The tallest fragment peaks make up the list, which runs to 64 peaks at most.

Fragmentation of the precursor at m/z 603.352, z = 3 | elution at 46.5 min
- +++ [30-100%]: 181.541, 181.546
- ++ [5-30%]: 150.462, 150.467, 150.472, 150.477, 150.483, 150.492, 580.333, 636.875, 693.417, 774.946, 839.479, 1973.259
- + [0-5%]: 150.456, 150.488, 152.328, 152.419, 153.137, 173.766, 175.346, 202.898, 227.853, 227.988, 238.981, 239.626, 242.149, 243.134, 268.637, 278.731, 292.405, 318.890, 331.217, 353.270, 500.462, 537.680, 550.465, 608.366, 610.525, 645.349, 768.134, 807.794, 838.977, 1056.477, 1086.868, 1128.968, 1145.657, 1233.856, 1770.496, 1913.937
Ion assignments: b11++ at 580.333, b12++ at 636.875, b13++ at 693.417, b14++ at 774.946, b15++ at 838.977, y2-H2O at 242.149, y2-NH3 at 243.134, b15++ M+1 at 839.479
Proposed peptide: VATGKLPINHQIIYQL (confidence 0.85); or something else (confidence 0.15)
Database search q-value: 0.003
Neutral mass: 1807.034 Da
Specificity: one end was not made by the enzyme
Order not fixed by the main ion series: V1-Q11

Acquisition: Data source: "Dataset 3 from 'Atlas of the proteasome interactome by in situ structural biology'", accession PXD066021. Biological source: Homo sapiens. The peptides come from proteins digested with trypsin. Instrument = Orbitrap Eclipse.